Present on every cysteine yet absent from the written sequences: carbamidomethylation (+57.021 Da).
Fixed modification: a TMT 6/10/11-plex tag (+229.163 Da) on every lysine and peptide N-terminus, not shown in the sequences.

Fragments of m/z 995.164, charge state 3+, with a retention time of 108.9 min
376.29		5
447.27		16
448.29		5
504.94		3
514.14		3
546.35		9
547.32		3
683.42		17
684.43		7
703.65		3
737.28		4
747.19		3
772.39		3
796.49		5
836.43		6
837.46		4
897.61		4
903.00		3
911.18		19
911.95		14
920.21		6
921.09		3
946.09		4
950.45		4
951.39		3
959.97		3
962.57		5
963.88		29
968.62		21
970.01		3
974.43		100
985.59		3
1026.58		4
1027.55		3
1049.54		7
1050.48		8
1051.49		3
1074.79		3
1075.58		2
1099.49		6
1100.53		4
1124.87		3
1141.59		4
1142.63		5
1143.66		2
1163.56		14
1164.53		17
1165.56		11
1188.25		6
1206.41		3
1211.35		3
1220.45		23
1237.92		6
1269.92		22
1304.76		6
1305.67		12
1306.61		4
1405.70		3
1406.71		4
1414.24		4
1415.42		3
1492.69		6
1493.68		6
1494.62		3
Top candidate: SCM(+15.99)IVNVNPCASTYDETLHVAK
Probability: 0.99
Not ruled out: -
Elemental formula: C121[13C]8H209N31[15N]2O41S3
Calculated monoisotopic mass: 2982.4655 Da
Intensity explained: 28%
Bonds covered: 14 of 21
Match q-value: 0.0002
Protein: Kinesin-like protein KIF20A (KIF20A, O95235)
Precursor neutral mass: 2982.470 Da
Assigned peaks: y1 = 376.29, y2 = 447.27, y2 isotope = 448.29, y3 = 546.35, y3 isotope = 547.32, y4 = 683.42, y4 isotope = 684.43, y5 = 796.49, b5 = 836.43, b5 isotope = 837.46, y6 = 897.61, y14++ = 911.18, b6 = 950.45, y7 = 1026.58, y7 isotope = 1027.55, b7 = 1049.54, y8 = 1141.59, b8 = 1163.56, y10 = 1405.70, y11 = 1492.69, y11 isotope = 1493.68

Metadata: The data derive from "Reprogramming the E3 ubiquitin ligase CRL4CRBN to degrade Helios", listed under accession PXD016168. Species: Homo sapiens. The sample: run type: fraction series; strain: Jurkat; material: cells; health: T-cell acute lymphoblastic leukemia cell line; time: 4 hours; tmt channels: vehicle (DMSO) x3, ALV1 1 µM, ALV2 1 µM; fraction: 5. Protein digestion was performed with trypsin. Peptides were fragmented with CID and the spectra were recorded on Orbitrap Fusion Lumos. Fragment masses are of low resolution, good to about 0.5 m/z.